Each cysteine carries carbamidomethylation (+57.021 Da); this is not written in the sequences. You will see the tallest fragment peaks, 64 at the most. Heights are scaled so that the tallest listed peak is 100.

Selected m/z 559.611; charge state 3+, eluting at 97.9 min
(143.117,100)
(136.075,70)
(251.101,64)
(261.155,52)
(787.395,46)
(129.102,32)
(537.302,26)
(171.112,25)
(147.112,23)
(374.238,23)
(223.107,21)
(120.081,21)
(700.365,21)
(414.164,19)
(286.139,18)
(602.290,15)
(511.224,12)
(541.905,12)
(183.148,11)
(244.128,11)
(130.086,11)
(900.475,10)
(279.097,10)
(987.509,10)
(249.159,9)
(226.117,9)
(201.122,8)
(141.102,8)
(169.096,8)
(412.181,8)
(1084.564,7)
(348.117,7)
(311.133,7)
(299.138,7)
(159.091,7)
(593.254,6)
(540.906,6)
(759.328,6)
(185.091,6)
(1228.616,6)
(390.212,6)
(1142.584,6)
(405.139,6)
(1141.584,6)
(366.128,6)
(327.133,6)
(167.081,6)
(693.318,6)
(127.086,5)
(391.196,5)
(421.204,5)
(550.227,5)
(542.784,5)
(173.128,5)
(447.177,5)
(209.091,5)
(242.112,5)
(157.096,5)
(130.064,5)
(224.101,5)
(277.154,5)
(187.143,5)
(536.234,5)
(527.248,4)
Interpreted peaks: 147.112 (y1), 261.155 (y2), 374.238 (y3), 537.302 (y4), 700.365 (y5), 787.395 (y6), 900.475 (y7), 987.509 (y8), 1084.564 (y9), 542.784 (y9++), 1141.584 (y10), 1228.616 (y11), 171.112 (b2), 286.139 (b3), 536.234 (b5), 593.254 (b6), 129.102 (y1-H2O), 130.086 (y1-NH3), 244.128 (y2-NH3), 759.328 (b8-H2O), 143.117 (a2), 157.096 (int. PS-CO), 167.081 (int. PS-H2O), 173.128 (int. SL-CO), 185.091 (int. PS), 201.122 (int. SL), 223.107 (int. YS-CO), 224.101 (int. SGP-H2O), 242.112 (int. SGP), 249.159 (int. YI-CO), 251.101 (int. YS), 277.154 (int. YI), 279.097 (int. DY), 299.138 (int. YY-CO), 327.133 (int. YY), 348.117 (int. DYS-H2O), 366.128 (int. DYS), 391.196 (int. YIN), 414.164 (int. SYY), 527.248 (int. LSYY), 136.075 (imm Y), 1142.584 (y10 isotope)
Possible sequences:
1. AVDYSGPSLSYYINK | 99%
Modified residues: none
Explained intensity: 81%
Cleavages seen: 13 of 14
Neutral mass: 1675.811 Da
Order not shown by the fragments: A1-V2

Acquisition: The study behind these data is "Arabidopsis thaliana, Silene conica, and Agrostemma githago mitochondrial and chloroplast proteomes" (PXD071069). Experimental condition: organism: Arabidopsis thaliana; strain: Col-0; material: purified chloroplasts from rosette leaves; time: about 9 weeks after sowing; medium: potting mix, short day (10 h light); extract: PreOmics iST lysis, S-trap tryptic digest. The sample was digested using trypsin. Tandem mass spectra were obtained on Q Exactive HF by means of HCD fragmentation.